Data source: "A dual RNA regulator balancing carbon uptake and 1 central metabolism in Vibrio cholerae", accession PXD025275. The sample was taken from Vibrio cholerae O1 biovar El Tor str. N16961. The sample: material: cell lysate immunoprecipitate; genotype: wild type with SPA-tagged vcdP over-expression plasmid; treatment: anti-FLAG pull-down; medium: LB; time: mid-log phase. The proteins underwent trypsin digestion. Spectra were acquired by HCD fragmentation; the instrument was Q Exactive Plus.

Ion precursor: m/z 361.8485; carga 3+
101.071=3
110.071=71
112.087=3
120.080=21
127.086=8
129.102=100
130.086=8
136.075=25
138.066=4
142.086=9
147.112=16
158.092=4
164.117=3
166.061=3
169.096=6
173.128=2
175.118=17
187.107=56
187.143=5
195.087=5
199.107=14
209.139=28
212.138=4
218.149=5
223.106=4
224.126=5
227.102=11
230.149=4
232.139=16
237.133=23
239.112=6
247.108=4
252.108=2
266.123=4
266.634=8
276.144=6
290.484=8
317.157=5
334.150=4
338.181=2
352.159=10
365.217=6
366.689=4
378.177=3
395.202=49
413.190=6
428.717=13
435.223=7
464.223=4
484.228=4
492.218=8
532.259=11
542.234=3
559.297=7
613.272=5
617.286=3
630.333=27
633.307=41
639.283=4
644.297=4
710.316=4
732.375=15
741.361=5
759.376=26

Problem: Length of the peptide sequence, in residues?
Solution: The peptide has 9 residues.

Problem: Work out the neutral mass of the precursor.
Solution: 1082.524 Da. Working: subtract the proton mass 1.00728 from the m/z, then multiply by 3.

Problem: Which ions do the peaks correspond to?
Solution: {"H immonium": 110.071, "a2": 187.107, "y3": 395.202, "y5": 633.307, "VH-CO internal": 209.139, "Y immonium": 136.075, "VH internal": 237.133, "y1": 175.118, "y2": 232.139, "y6": 732.375, "y4": 532.259, "b3": 352.159, "y7 3+": 290.484, "y4 2+": 266.634, "y7 2+": 435.223, "TH internal": 239.112, "y5 2+": 317.157, "y1-NH3": 158.092, "b3-H2O": 334.150, "y6 2+": 366.689, "y3-NH3": 378.177, "R-NH3 immonium": 112.087, "HVT internal": 338.181}

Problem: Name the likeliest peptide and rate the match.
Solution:
1. DVHVTHYGR (99%)